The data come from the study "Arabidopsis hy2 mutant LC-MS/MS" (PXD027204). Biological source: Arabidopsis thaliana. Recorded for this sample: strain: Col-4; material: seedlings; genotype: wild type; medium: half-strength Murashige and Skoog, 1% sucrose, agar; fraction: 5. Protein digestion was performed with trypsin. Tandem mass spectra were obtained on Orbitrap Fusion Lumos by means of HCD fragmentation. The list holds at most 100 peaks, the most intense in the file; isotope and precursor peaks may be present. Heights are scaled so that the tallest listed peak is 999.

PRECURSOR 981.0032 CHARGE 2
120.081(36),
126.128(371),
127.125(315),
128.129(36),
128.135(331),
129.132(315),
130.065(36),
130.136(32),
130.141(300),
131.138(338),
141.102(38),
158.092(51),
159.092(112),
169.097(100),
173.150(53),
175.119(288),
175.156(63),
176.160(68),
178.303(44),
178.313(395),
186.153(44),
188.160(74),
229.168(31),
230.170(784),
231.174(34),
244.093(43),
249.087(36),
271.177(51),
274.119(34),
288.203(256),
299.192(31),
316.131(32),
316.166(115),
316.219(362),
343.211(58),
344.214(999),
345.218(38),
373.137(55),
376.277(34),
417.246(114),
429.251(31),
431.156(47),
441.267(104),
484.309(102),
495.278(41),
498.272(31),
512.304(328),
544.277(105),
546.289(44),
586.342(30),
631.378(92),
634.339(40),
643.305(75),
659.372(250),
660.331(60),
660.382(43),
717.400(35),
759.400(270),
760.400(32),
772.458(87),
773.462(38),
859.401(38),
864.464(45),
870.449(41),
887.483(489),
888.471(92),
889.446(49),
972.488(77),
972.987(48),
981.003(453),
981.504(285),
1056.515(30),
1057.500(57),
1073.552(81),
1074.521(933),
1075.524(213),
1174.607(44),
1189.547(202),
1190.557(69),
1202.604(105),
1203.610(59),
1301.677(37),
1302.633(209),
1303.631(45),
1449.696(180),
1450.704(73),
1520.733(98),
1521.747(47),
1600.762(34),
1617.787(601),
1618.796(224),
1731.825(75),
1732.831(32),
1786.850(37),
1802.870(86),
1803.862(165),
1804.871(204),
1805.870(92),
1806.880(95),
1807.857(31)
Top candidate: (tmt)-NPAFLDWEVNEELR
Match probability: 99%
Molecular formula: C86[13C]4H134N21[15N]O27
Calculated mass: 1959.9893 Da
Intensity explained: 84%
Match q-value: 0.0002
Annotation: 120.081 (imm F) | 126.128 (tag reporter) | 127.125 (tag reporter) | 128.129 (tag reporter) | 128.135 (tag reporter) | 129.132 (tag reporter) | 130.136 (tag reporter) | 130.141 (tag reporter) | 131.138 (tag reporter) | 141.102 (internal-PA-CO) | 158.092 (y1-NH3) | 159.092 (imm W) | 169.097 (internal-PA) | 175.119 (y1) | 230.170 (whole tag) | 231.174 (whole tag 13C) | 244.093 (internal-NE) | 271.177 (y2-NH3) | 288.203 (y2) | 316.131 (internal-WE) | 316.166 (internal-PAF) | 316.219 (a1) | 344.214 (b1) | 345.218 (b1 13C) | 373.137 (internal-NEE) | 417.246 (y3) | 429.251 (internal-PAFL) | 431.156 (internal-DWE) | 441.267 (b2) | 484.309 (a3) | 495.278 (b3-NH3) | 512.304 (b3) | 544.277 (internal-PAFLD) | 546.289 (y4) | 631.378 (a4) | 643.305 (y5-NH3) | 659.372 (b4) | 660.331 (y5) | 759.400 (y6) | 760.400 (y6 13C) | 772.458 (b5) | 773.462 (b5 13C) | 870.449 (b6-NH3) | 887.483 (b6) | 972.488 (precursor-NH3++) | 972.987 (precursor-NH3++ 13C) | 981.003 (precursor++) | 981.504 (precursor++ 13C) | 1057.500 (y8-NH3) | 1074.521 (y8) | 1075.524 (y8 13C) | 1174.607 (a8) | 1189.547 (y9) | 1190.557 (y9 13C) | 1202.604 (b8) | 1203.610 (b8 13C) | 1301.677 (b9) | 1302.633 (y10) | 1303.631 (y10 13C) | 1449.696 (y11) | 1450.704 (y11 13C) | 1520.733 (y12) | 1521.747 (y12 13C) | 1600.762 (y13-NH3) | 1617.787 (y13) | 1618.796 (y13 13C)